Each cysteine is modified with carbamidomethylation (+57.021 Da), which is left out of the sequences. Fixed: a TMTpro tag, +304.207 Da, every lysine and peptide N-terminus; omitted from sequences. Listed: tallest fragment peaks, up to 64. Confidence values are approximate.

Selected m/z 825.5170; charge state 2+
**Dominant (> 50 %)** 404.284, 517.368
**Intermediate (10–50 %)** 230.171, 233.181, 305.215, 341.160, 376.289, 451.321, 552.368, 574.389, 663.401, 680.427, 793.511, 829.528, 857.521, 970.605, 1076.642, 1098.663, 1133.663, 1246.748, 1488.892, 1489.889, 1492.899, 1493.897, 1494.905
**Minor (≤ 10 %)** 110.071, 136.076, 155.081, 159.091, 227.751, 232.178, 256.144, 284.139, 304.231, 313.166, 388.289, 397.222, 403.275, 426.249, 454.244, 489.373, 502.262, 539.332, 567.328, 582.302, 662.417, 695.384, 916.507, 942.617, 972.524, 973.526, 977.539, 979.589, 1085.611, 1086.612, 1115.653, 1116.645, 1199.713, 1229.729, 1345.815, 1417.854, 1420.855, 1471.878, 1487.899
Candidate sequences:
#1 VIGPWIQTK (99%)
Modifications: only the fixed ones
Calculated mass: 1649.0162 Da
Error: +2.0 ppm
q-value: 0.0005
From protein: Alpha-actinin-1 (ACTN1, P12814)
Protein positions: 641-649
Measured neutral mass: 1649.019 Da
Explained peaks:
  155.081 internal-GP
  159.091 immonium W
  256.144 internal-PW-CO
  284.139 internal-PW
  305.215 cleaved tag
  341.160 internal-GPW
  376.289 a1
  397.222 internal-PWI
  404.284 b1
  451.321 y1
  454.244 internal-IGPW
  489.373 a2
  517.368 b2
  552.368 y2
  574.389 b3
  662.417 y3-H2O
  663.401 y3-NH3
  680.427 y3
  793.511 y4
  829.528 a5
  857.521 b5
  970.605 b6
  979.589 y5
  1076.642 y6
  1098.663 b7
  1115.653 y7-H2O
  1116.645 y7-NH3
  1133.663 y7
  1199.713 b8
  1229.729 y8-NH3
  1246.748 y8

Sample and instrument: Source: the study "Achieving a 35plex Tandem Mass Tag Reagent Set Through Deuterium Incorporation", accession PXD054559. Source organism: Homo sapiens. Experimental condition: material: cells. Protein digestion was performed with trypsin. MS2 fragmentation method: HCD.